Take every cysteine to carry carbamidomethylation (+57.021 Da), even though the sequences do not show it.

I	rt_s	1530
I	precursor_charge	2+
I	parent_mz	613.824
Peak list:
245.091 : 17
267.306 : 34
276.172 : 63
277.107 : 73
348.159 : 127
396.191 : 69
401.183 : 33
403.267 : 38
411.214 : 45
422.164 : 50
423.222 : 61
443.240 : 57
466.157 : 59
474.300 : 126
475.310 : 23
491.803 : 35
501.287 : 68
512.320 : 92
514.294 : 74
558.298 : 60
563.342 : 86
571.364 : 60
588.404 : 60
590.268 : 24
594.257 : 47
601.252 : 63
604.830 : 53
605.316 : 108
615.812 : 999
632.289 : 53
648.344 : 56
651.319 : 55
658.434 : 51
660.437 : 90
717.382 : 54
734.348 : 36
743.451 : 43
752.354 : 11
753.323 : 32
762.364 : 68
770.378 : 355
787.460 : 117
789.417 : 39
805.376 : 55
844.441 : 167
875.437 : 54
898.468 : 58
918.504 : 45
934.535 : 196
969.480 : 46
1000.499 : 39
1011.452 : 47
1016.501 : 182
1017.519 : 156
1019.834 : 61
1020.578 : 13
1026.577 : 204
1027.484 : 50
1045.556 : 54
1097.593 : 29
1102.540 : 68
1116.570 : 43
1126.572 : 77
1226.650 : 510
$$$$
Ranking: {"EYFEALAQKK": 0.90}
PTMs: none
Molecular formula: C57H87N13O17
Monoisotopic mass: 1225.6343 Da
Intensity explained: 13%
Annotation: 403.267 = y3 +QKK; 474.300 = y4 +A; 658.434 = y6 +AL; 787.460 = y7 +E; 934.535 = y8 +F; 1097.593 = y9 +Y; 422.164 = b3-H2O; 604.830 = precursor-H2O^2; 605.316 = precursor-NH3^2

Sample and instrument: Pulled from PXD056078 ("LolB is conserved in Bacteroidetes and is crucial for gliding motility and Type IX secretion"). Species sampled: Flavobacterium johnsoniae. Digestion enzyme: trypsin. Measurements were performed with timsTOF Pro as the instrument.